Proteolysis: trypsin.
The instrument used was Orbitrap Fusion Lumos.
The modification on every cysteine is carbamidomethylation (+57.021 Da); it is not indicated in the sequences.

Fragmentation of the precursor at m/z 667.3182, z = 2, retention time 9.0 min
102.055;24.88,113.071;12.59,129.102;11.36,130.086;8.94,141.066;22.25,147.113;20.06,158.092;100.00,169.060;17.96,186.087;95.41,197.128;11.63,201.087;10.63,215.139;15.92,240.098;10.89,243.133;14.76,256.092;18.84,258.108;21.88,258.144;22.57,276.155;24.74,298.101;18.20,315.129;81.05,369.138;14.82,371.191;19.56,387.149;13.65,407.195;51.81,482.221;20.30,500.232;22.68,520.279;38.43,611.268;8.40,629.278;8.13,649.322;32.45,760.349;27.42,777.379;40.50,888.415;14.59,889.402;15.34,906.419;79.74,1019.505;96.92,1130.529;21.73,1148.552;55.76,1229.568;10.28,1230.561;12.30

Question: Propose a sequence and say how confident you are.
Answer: NAELEQELMEK
Probability: 99%

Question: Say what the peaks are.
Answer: 102.055 imm. E | 129.102 y1-18 | 130.086 y1-17 | 147.113 y1 | 158.092 a2 | 169.060 b2-17 | 186.087 b2 | 201.087 int AE | 215.139 int EL-28 | 240.098 int EQ-18 | 243.133 int EL | 258.108 int EQ | 258.144 y2-18 | 276.155 y2 | 298.101 b3-17 | 315.129 b3 | 369.138 int EQE-18 | 371.191 int LEQ | 387.149 int EQE | 407.195 y3 | 500.232 int ELEQ | 520.279 y4 | 649.322 y5 | 760.349 y6-17 | 777.379 y6 | 888.415 y7-18 | 889.402 y7-17 | 906.419 y7 | 1019.505 y8 | 1130.529 y9-18 | 1148.552 y9

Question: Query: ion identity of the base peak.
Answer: m/z: 158.092 | Ion: a2 | Description: the first 2 residues (NA), charge 1+, minus CO

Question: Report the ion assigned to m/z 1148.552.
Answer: The annotation at m/z 1148.552 is y9, which stands for the last 9 residues (ELEQELMEK), charge 1+.

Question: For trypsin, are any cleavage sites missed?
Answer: Missed sites: 0.

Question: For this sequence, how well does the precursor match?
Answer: The mass error is -1.0 ppm, as the calculated m/z is 667.3188.